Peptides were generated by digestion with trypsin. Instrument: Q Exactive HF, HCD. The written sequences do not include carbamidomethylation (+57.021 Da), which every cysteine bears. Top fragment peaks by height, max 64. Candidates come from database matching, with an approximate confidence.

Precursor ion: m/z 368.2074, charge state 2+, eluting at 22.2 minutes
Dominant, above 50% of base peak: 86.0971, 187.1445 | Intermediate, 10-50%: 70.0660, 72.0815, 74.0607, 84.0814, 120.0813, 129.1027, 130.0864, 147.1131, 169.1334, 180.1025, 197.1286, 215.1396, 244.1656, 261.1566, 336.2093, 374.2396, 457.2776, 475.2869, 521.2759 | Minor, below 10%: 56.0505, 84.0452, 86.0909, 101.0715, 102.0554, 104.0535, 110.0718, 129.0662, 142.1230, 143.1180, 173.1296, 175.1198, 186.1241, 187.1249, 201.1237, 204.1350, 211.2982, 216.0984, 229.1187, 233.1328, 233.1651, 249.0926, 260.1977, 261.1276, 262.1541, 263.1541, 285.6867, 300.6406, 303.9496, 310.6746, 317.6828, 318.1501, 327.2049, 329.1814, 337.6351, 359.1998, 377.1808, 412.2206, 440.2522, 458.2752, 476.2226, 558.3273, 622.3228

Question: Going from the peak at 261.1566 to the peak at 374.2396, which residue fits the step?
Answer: Difference 113.0830, in line with leucine or isoleucine (L/I) (residue mass 113.0841).

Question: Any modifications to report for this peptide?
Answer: Yes - oxidation on M3.

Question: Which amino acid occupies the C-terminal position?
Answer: Residue: lysine (K).

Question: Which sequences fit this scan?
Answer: TIM[Oxidation]IGGK, 99%

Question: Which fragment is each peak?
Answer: 147.1131 y1, 204.1350 y2, 261.1566 y3, 374.2396 y4, 521.2759 y5, 317.6828 y6++, 215.1396 b2, 129.1027 y1-H2O, 130.0864 y1-NH3, 186.1241 y2-H2O, 457.2776 y5-CH4SO, 285.6867 y6-CH4SO++, 197.1286 b2-H2O, 74.0607 a1, 187.1445 a2, 336.2093 precursor-CH4SO++, 359.1998 precursor-H2O++, 233.1328 int IM[Oxidation]-CO, 261.1276 int IM[Oxidation], 318.1501 int M[Oxidation]IG, 84.0814 immonium K-NH3, 86.0971 immonium L/I, 104.0535 immonium M

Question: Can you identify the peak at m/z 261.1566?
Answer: m/z 261.1566: y3, the last 3 residues (GGK), charge 1+.

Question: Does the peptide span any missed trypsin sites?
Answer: None.